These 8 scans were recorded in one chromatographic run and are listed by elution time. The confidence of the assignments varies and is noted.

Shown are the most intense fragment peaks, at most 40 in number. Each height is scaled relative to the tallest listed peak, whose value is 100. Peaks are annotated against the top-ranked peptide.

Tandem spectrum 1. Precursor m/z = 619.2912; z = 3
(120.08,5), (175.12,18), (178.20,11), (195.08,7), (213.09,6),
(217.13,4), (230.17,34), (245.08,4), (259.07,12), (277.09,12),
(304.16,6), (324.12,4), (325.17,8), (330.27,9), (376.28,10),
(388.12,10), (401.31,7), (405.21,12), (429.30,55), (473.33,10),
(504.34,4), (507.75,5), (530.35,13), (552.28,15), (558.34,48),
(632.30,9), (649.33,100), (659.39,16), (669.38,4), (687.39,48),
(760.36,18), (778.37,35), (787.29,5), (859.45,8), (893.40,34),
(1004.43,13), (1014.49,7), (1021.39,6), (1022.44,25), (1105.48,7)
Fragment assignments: 175.12 y1 +R | 304.16 y2 +E | 405.21 y3 +T | 552.28 y4 +F | 649.33 y5 +P | 325.17 y5²⁺ | 778.37 y6 +E | 893.40 y7 +D | 1022.44 y8 +E | 429.30 b2 +K(tmt)A | 558.34 b3 +E | 687.39 b4 +E | 632.30 y5-NH3 | 760.36 y6-H2O | 1004.43 y8-H2O | 1105.48 y9-CH4SO | 669.38 b4-H2O | 1014.49 b7-CH4SO | 330.27 a1 | 401.31 a2 | 530.35 a3 | 659.39 a4 | 245.08 ED internal | 259.07 EM(ox)-H2O internal | 277.09 EM(ox) internal | 120.08 imm F | 230.17 cleaved tag
ID: K(tmt)AEEM(ox)EDEPFTER, high
Mods: a TMT 6/10/11-plex tag on K1 and oxidation on M5 | Formula: C75[13C]4H123N18[15N]O30S

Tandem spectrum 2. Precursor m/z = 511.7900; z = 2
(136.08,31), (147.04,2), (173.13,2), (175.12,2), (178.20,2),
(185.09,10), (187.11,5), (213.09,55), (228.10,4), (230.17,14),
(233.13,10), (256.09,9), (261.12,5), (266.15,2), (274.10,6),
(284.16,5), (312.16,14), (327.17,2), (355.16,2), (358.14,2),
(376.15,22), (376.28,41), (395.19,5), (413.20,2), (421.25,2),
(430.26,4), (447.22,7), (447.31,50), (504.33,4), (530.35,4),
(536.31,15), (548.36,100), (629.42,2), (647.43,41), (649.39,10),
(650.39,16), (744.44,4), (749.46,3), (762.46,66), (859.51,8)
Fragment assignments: 376.28 y1 +K(tmt) | 447.31 y2 +A | 548.36 y3 +T | 647.43 y4 +V | 762.46 y5 +D | 859.51 y6 +P | 430.26 y6²⁺ | 261.12 b2 +YP | 376.15 b3 +D | 530.35 y3-H2O | 629.42 y4-H2O | 744.44 y5-H2O | 421.25 y6-H2O²⁺ | 358.14 b3-H2O | 233.13 a2 | 185.09 PD-CO internal | 213.09 PD internal | 312.16 PDV internal | 413.20 PDVT internal | 136.08 imm Y | 230.17 cleaved tag
ID: YPDVTAK(tmt), high
Mods: a TMT 6/10/11-plex tag on K7 | Formula: C44[13C]4H76N9[15N]O14

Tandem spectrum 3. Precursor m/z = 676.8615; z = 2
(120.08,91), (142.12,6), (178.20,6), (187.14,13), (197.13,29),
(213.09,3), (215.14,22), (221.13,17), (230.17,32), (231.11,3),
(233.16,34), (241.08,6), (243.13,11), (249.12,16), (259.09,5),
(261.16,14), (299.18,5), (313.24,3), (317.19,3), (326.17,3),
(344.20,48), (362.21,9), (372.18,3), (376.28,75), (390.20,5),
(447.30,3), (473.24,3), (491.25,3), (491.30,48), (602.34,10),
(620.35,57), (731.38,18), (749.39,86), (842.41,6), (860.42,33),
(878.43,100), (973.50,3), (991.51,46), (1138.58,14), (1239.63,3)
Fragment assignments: 376.28 y1 +K(tmt) | 491.30 y2 +D | 620.35 y3 +E | 749.39 y4 +E | 878.43 y5 +E | 991.51 y6 +L | 1138.58 y7 +F | 1239.63 y8 +T | 215.14 b2 +LT | 362.21 b3 +F | 602.34 y3-H2O | 731.38 y4-H2O | 860.42 y5-H2O | 973.50 y6-H2O | 197.13 b2-H2O | 344.20 b3-H2O | 187.14 a2 | 221.13 TF-CO internal | 231.11 TF-H2O internal | 233.16 FL-CO internal | 241.08 EE-H2O internal | 243.13 LE internal | 249.12 TF internal | 259.09 EE internal | 261.16 FL internal | 372.18 LEE internal | 390.20 FLE internal | 491.25 TFLE internal | 120.08 imm F | 230.17 cleaved tag
ID: LTFLEEEDK(tmt), high
Mods: a TMT 6/10/11-plex tag on K9 | Formula: C58[13C]4H98N11[15N]O21

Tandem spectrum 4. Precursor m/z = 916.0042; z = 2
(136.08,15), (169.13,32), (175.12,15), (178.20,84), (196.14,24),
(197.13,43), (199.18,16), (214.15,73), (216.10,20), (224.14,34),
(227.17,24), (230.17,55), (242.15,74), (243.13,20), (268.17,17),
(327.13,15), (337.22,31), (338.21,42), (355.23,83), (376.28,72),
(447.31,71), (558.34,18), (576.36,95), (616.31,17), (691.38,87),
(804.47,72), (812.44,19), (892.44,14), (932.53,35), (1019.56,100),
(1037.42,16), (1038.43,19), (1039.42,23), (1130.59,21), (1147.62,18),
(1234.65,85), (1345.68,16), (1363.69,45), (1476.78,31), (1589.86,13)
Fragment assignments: 376.28 y1 +K(tmt) | 447.31 y2 +A | 576.36 y3 +E | 691.38 y4 +D | 804.47 y5 +L | 932.53 y6 +Q | 1019.56 y7 +S | 1147.62 y8 +Q | 1234.65 y9 +S | 1363.69 y10 +E | 1476.78 y11 +L | 1589.86 y12 +L | 242.15 b2 +QL | 355.23 b3 +L | 558.34 y3-H2O | 1130.59 y8-NH3 | 1345.68 y10-H2O | 224.14 b2-H2O | 337.22 b3-H2O | 338.21 b3-NH3 | 214.15 a2 | 199.18 LL-CO internal | 216.10 SQ internal | 227.17 LL internal | 243.13 LE internal | 230.17 cleaved tag
ID: QLLLESQSQLDEAK(tmt), high
Mods: a TMT 6/10/11-plex tag on K14 | Formula: C76[13C]4H136N19[15N]O28

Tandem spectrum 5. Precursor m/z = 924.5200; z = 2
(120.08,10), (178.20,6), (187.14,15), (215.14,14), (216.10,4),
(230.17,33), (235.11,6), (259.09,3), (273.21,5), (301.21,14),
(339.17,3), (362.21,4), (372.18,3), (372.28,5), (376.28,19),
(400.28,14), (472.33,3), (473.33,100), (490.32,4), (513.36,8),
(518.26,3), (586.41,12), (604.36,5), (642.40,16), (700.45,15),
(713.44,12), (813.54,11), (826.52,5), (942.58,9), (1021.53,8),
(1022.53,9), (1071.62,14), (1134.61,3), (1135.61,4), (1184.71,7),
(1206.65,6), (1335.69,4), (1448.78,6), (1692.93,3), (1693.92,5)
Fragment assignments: no ion series assigned
ID: unidentified

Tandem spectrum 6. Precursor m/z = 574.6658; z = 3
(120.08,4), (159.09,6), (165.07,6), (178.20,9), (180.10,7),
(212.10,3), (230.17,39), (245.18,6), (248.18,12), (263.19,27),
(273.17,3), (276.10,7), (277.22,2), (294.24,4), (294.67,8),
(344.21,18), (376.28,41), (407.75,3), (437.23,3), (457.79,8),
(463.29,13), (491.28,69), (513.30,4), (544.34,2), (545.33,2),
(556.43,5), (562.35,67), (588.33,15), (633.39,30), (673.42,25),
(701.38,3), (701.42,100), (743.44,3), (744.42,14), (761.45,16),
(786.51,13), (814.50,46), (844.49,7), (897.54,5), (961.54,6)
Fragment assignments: 376.28 y1 +K(tmt) | 562.35 y2 +W | 633.39 y3 +A | 761.45 y4 +Q | 344.21 b1 +(tmt)-N | 491.28 b2 +F | 588.33 b3 +P | 701.42 b4 +L | 814.50 b5 +L | 961.54 b6 +M(ox) | 544.34 y2-H2O | 545.33 y2-NH3 | 273.17 y2-NH3²⁺ | 743.44 y4-H2O | 744.42 y4-NH3 | 844.49 y5-CH4SO | 897.54 b6-CH4SO | 463.29 a2 | 673.42 a4 | 786.51 a5 | 276.10 M(ox)Q internal | 120.08 imm F | 159.09 imm W | 230.17 cleaved tag
ID: (tmt)-NFPLLM(ox)QAWK(tmt), high
Mods: a TMT 6/10/11-plex tag on the N-terminus, oxidation on M6 and a TMT 6/10/11-plex tag on K10 | Formula: C76[13C]8H130N16[15N]2O18S

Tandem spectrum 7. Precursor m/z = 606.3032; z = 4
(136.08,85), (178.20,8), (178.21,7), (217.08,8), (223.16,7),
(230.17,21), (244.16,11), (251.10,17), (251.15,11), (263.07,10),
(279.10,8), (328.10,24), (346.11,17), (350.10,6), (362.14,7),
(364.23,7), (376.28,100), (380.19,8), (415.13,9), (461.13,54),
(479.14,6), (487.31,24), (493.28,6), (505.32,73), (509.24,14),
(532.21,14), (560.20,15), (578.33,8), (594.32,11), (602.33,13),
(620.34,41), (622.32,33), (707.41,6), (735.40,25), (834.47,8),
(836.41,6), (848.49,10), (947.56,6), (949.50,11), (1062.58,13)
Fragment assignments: 376.28 y1 +K(tmt) | 505.32 y2 +E | 620.34 y3 +D | 217.08 b2 +ES | 479.14 b4 +M(ox)D | 487.31 y2-H2O | 244.16 y2-H2O²⁺ | 602.33 y3-H2O | 346.11 b3-H2O | 461.13 b4-H2O | 560.20 b5-H2O | 223.16 LH-CO internal | 251.10 DY-CO internal | 251.15 LH internal | 263.07 M(ox)D internal | 279.10 DY internal | 350.10 SM(ox)D internal | 362.14 M(ox)DV internal | 364.23 LHI internal | 380.19 ELH internal | 493.28 ELHI internal | 509.24 EELH internal | 136.08 imm Y | 230.17 cleaved tag
ID: ESM(ox)DVLEELHILVDYDEK(tmt), fairly high
Mods: oxidation on M3 and a TMT 6/10/11-plex tag on K18 | Formula: C103[13C]4H169N22[15N]O38S

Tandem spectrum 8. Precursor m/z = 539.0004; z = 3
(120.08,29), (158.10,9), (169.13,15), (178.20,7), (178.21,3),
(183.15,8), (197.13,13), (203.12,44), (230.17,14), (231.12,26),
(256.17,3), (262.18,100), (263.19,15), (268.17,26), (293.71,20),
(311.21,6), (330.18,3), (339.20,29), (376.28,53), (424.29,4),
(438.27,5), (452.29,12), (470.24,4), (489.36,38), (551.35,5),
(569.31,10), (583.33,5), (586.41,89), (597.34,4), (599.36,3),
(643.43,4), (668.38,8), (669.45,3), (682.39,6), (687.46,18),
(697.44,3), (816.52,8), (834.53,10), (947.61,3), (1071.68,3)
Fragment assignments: 376.28 y1 +K(tmt) | 489.36 y2 +L | 586.41 y3 +P | 293.71 y3²⁺ | 687.46 y4 +T | 834.53 y5 +F | 947.61 y6 +L | 231.12 b2 +MV | 330.18 b3 +V | 597.34 b6 +PVA | 668.38 b7 +A | 669.45 y4-H2O | 816.52 y5-H2O | 1071.68 y8-H2O | 203.12 a2 | 169.13 VP-CO internal | 197.13 VP internal | 256.17 AAL internal | 268.17 PVA internal | 339.20 PVAA internal | 452.29 PVAAL internal | 599.36 PVAALF internal | 120.08 imm F | 230.17 cleaved tag
ID: MVVPVAALFTPLK(tmt), high
Mods: a TMT 6/10/11-plex tag on K13 | Formula: C75[13C]4H132N15[15N]O17S

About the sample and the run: The sample was obtained from Mus musculus. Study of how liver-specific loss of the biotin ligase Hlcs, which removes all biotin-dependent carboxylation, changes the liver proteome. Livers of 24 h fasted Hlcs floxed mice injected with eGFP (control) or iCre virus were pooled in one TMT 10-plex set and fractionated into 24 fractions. Liver lysed in 8 M urea/TEAB, digested with LysC and trypsin, TMT 10-plex labelled, basic pH reverse-phase fractionation into 24 fractions, each run 2 h on Easy nLC 1200 with Orbitrap Fusion Lumos, HCD MS2. The sample: run type: fraction series; material: liver; genotype: Hlcs floxed; time: 24 h fasted; tmt mix: eGFP-injected control and iCre-injected Hlcs liver knockout; fraction: 24. The digest was prepared with trypsin. Note that the data were acquired on Orbitrap Fusion Lumos with HCD fragmentation.